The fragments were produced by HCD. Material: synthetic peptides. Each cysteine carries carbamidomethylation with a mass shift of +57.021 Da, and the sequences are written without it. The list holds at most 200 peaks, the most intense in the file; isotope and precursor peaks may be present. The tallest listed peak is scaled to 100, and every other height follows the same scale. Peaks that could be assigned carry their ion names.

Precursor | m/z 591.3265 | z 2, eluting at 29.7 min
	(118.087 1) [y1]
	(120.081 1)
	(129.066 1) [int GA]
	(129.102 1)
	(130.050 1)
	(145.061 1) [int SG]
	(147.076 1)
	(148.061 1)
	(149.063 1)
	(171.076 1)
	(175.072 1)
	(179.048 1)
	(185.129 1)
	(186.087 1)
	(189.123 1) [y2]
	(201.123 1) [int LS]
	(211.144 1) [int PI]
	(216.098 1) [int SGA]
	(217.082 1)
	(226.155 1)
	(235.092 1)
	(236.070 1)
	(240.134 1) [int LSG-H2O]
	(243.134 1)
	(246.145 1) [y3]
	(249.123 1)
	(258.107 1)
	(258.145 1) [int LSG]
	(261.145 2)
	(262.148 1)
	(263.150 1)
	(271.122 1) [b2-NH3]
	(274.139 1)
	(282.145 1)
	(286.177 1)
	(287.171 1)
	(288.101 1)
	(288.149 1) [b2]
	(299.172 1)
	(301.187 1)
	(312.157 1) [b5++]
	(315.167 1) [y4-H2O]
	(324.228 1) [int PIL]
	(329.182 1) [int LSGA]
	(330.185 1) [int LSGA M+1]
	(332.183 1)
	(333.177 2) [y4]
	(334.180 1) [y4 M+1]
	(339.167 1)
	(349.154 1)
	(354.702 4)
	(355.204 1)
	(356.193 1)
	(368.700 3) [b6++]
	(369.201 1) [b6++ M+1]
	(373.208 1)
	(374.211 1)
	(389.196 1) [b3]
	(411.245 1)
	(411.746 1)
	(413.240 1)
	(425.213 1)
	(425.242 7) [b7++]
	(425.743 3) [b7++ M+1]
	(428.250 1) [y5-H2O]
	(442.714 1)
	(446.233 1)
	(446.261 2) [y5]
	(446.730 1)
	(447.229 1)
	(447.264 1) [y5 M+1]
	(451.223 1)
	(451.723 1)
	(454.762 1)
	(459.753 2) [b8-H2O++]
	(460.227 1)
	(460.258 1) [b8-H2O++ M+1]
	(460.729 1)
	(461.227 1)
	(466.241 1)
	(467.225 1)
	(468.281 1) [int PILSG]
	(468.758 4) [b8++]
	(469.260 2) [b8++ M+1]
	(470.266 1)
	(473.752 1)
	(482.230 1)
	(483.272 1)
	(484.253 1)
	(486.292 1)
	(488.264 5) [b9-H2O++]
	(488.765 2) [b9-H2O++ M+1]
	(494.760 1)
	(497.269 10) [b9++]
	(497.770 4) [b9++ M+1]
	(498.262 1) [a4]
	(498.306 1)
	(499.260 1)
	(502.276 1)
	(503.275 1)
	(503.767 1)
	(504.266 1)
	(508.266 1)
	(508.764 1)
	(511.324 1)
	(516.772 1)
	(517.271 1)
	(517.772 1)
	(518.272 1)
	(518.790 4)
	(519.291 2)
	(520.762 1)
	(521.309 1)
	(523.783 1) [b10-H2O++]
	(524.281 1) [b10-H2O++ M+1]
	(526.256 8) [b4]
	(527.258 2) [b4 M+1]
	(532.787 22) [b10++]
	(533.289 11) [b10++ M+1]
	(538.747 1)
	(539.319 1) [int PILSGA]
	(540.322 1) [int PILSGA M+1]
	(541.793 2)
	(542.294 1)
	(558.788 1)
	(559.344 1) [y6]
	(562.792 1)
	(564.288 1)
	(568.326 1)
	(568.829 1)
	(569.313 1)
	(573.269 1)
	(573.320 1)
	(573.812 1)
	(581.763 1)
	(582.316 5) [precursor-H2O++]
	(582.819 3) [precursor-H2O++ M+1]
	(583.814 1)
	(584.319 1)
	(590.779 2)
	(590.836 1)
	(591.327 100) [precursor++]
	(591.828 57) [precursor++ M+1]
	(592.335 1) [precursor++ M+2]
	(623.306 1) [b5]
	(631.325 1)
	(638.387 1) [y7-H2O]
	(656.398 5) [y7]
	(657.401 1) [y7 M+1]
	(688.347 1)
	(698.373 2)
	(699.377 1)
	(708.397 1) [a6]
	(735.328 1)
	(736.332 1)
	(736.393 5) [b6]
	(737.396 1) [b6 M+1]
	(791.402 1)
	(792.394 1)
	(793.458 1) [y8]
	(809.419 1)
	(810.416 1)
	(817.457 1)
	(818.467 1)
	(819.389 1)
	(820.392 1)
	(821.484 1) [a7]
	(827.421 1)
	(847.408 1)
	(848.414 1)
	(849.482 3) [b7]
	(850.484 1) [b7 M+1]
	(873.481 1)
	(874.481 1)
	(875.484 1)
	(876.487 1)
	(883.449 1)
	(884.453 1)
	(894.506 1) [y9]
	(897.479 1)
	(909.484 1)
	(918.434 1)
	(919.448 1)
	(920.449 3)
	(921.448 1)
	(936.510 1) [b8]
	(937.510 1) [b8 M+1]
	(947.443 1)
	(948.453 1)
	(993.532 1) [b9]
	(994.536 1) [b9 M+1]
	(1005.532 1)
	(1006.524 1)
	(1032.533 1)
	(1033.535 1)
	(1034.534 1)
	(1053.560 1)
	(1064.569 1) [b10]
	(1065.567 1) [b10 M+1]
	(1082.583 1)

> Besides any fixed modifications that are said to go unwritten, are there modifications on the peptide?
No.

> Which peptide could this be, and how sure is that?
MRTHPILSGAV, 99%

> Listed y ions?
y1, y2, y3, y4, y5, y6, y7, y8 and y9.